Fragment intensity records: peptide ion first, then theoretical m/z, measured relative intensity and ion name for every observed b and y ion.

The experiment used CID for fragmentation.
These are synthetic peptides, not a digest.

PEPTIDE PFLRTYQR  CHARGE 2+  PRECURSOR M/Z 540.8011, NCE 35
175.119	32	y1
245.128	30	b2
257.660	1	b4++
284.148	1	y4++
303.178	6	y2
308.184	1	b5++
358.213	8	b3
362.198	5	y5++
389.716	3	b6++
418.741	18	y6++
453.745	10	b7++
466.241	19	y3
492.275	18	y7++
514.314	28	b4
567.289	60	y4
615.361	6	b5
723.390	2	y5
778.425	23	b6
836.474	3	y6
906.483	100	b7
983.542	1	y7

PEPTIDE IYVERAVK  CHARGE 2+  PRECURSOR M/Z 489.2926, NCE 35
147.113	5	y1
237.163	1	y4++
246.181	2	y2
277.155	26	b2
301.685	1	y5++
317.218	2	y3
331.187	1	b5++
351.219	13	y6++
366.706	2	b6++
376.223	3	b3
416.240	1	b7++
432.751	38	y7++
473.319	15	y4
505.266	2	b4
602.362	24	y5
661.367	3	b5
701.430	100	y6
732.404	10	b6
831.472	47	b7
864.494	17	y7

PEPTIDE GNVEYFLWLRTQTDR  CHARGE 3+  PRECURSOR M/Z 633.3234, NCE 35
172.072	1	b2
196.100	1	y3++
271.140	8	b3
290.146	1	y2
310.654	1	y5++
388.704	1	y6++
391.194	3	y3
400.183	6	b4
519.252	2	y4
563.246	5	b5
594.828	15	y9++
620.300	3	y5
639.835	5	b10++
668.362	37	y10++
690.359	1	b11++
710.314	3	b6
749.894	100	y11++
754.388	1	b12++
776.401	1	y6
823.398	5	b7
862.426	1	b14++
863.949	49	y13++
889.485	1	y7
920.971	1	y14++
1009.478	2	b8
1075.564	1	y8
1122.562	3	b9
1188.648	1	y9
1278.663	1	b10
1379.711	1	b11

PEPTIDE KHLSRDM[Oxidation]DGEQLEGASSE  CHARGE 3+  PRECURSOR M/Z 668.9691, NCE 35
190.126	1	b3++
235.092	7	y2
266.161	1	b2
322.124	6	y3
369.206	1	b6++
379.245	1	b3
393.162	1	y4
442.724	1	b7++
450.183	5	y5
466.277	1	b4
500.237	4	b8++
528.748	1	b9++
579.226	7	y6
593.269	5	b10++
657.299	43	b11++
692.310	2	y7
713.841	12	b12++
737.405	1	b6
770.315	2	y14++
778.362	51	b13++
806.873	17	b14++
813.831	1	y15++
820.368	1	y8
842.391	100	b15++
870.373	2	y16++
884.441	1	b7
885.907	69	b16++
929.423	44	b17++
938.903	2	y17++
949.411	1	y9
999.468	1	b8
1006.432	1	y10
1056.489	1	b9
1121.459	1	y11
1185.532	1	b10
1268.495	1	y12
1313.590	1	b11
1626.655	1	y15

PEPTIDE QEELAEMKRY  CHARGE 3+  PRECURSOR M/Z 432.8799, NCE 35
182.081	2	y1
233.642	1	y3++
258.108	2	b2
299.163	100	y4++
338.182	4	y2
363.684	54	y5++
387.151	1	b3
399.202	93	y6++
455.744	57	y7++
466.277	10	y3
480.229	1	b8++
500.235	1	b4
520.266	88	y8++
558.279	12	b9++
571.272	1	b5
584.787	7	y9++
597.318	7	y4
700.315	3	b6
726.360	3	y5
797.397	1	y6

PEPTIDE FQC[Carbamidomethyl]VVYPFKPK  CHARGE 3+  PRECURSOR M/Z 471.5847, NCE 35
147.113	1	y1
244.166	2	y2
260.168	2	y4++
276.134	15	b2
308.694	54	y5++
372.261	3	y3
390.226	21	y6++
436.165	3	b3
439.760	2	y7++
489.295	6	y8++
519.329	9	y4
535.233	13	b4
569.310	52	y9++
585.294	1	b9++
616.382	100	y5
633.339	9	y10++
633.821	9	b10++
634.302	68	b5
779.445	15	y6
797.365	12	b6
878.513	3	y7
894.418	1	b7
977.582	1	y8
1041.486	1	b8
1169.581	1	b9

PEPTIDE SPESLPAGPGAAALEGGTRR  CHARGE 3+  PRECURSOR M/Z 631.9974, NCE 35
175.119	1	y1
185.092	2	b2
245.148	1	y4++
273.659	1	y5++
314.135	13	b3
331.220	1	y2
338.180	2	y6++
394.722	1	y7++
401.167	9	b4
430.241	1	y8++
432.268	1	y3
465.759	1	y9++
489.289	2	y4
501.278	1	y10++
514.251	54	b5
546.311	3	y5
578.315	7	y12++
611.304	3	b6
642.344	13	y14++
682.341	9	b7
739.362	1	b8
747.413	30	y16++
788.437	1	y7
790.929	100	y17++
836.415	1	b9
855.450	51	y18++
859.474	1	y8
860.437	1	b19++
893.436	1	b10
903.977	1	y19++
930.512	1	y9
964.473	1	b11
1001.549	1	y10
1035.510	1	b12
1058.570	1	y11
1106.548	1	b13
1155.623	1	y12
1348.674	1	b15